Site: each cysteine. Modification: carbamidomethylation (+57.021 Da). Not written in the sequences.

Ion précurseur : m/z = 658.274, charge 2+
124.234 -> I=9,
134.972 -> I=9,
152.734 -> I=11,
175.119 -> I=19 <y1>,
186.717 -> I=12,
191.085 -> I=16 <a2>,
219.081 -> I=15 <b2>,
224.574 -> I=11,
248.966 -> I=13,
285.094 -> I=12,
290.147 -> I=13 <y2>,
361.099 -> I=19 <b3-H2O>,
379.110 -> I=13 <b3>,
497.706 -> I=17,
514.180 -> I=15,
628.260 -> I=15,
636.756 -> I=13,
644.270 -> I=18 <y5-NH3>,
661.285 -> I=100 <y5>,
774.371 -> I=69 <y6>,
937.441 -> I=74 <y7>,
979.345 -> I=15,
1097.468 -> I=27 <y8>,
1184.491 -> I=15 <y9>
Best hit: MSCYIQQDDR [very high]
Modified residues: only the fixed ones
Monoisotopic mass: 1314.5333 Da
Backbone bonds with an ion: 7 of 9
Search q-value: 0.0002

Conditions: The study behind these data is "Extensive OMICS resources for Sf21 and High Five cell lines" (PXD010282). Species in the dataset: Spodoptera frugiperda and Trichoplusia ni. Recorded for this sample: strain: High Five; material: cells; extract: tryptic peptides, high pH reversed-phase prefractionated; method: MaxQuant Andromeda peak list, HCD FTMS. Proteins were proteolysed with trypsin. Fragment m/z values are singly charged equivalents where a charge could be assigned, and as recorded otherwise.